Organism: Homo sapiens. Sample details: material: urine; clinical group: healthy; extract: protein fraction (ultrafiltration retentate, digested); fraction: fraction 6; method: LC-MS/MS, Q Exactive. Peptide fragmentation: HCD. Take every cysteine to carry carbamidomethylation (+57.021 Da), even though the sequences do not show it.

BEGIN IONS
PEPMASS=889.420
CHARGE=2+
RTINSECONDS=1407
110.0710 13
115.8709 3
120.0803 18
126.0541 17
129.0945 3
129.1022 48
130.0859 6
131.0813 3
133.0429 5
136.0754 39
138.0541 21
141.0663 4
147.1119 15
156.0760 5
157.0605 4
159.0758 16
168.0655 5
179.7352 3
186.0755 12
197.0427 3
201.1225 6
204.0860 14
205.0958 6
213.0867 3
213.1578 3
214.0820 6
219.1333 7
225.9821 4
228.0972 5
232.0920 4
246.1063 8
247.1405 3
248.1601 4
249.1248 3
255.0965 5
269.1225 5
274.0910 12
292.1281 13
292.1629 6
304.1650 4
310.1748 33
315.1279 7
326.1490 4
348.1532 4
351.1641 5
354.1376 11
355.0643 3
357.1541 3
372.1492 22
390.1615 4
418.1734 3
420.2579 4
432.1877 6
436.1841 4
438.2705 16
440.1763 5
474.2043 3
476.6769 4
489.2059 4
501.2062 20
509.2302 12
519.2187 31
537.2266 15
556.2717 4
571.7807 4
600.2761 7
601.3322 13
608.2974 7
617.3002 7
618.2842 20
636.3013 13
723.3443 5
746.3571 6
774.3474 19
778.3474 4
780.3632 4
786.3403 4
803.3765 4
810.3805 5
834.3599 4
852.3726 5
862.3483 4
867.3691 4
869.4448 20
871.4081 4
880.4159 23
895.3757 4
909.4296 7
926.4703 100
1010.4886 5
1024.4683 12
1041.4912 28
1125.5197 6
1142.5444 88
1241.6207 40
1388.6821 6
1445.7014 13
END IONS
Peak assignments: y8 at 926.4703; y10 at 1142.5444; y1-18 at 129.1022; y11 at 1241.6207; Imm-Y at 136.0754; y2 at 310.1748; b6-18 at 519.2187; y9 at 1041.4912; parent-18^2 at 880.4159; b5-18 at 372.1492; b7-18 at 618.2842; y7 at 869.4448; Imm-F at 120.0803; b2 at 159.0758; y3 at 438.2705; y1 at 147.1119; b6 at 537.2266; y13 at 1445.7014; internal SGF at 292.1281; y4 at 601.3322; b7 at 636.3013; y9-17 at 1024.4683; a6 at 509.2302; b3 at 246.1063; y8-17 at 909.4296; b4-18 at 315.1279; a7 at 608.2974; y2-18 at 292.1629; y12 at 1388.6821; internal VT at 201.1225; internal GSS-18 at 214.0820; y1-17 at 130.0859; internal PGNY at 432.1877; internal GF at 205.0958; y10-17 at 1125.5197; y15^2 at 810.3805; y13^2 at 723.3443; internal PGN at 269.1225; b3-18 at 228.0972; b9 at 852.3726; b9-18 at 834.3599; b5 at 390.1615; internal GSS at 232.0920; y10^2 at 571.7807; b2-18 at 141.0663; internal GFV at 304.1650; y3-18 at 420.2579; a2 at 131.0813
Top candidate: TGSSGFVTDGPGNYKYK (firm, 99%)
Modified residues: none; Molecular formula: C79H116N20O27; Monoisotopic mass: 1776.8319 Da; Protein match: Attractin (ATRN, O75882); Precursor neutral mass: 1776.825 Da; Residues whose order the peaks leave open: T1-G2, P11-N13